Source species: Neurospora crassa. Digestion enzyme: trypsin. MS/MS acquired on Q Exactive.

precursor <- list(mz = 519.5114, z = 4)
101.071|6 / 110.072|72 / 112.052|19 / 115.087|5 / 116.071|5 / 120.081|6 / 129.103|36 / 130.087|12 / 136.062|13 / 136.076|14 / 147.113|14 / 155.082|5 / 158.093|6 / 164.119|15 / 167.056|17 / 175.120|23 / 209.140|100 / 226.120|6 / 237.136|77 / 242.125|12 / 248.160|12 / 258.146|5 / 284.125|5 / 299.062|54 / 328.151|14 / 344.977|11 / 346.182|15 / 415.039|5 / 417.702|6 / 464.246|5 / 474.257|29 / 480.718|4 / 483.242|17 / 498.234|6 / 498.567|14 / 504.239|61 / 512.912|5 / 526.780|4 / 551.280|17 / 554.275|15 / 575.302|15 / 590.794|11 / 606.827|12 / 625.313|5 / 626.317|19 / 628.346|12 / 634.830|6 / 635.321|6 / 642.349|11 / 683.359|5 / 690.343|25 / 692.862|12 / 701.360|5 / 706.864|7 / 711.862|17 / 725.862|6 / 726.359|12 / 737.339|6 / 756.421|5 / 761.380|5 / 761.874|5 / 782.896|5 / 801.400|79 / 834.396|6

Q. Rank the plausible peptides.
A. IFREHPRDEAQAAAHNGR (0.99)

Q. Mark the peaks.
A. 101.071 (Imm-Q), 110.072 (Imm-H), 120.081 (Imm-F), 158.093 (y1-17), 175.120 (y1), 242.125 (y4^2), 346.182 (y3), 483.242 (y4), 504.239 (y10-17^2), 554.275 (y5), 590.794 (b9^2), 625.313 (y6), 626.317 (b10^2), 683.359 (b5), 690.343 (b11^2), 725.862 (b12^2), 761.380 (b13^2)

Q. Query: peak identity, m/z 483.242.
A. The peak at m/z 483.242 is y4: the last 4 residues (HNGR), charge 1+.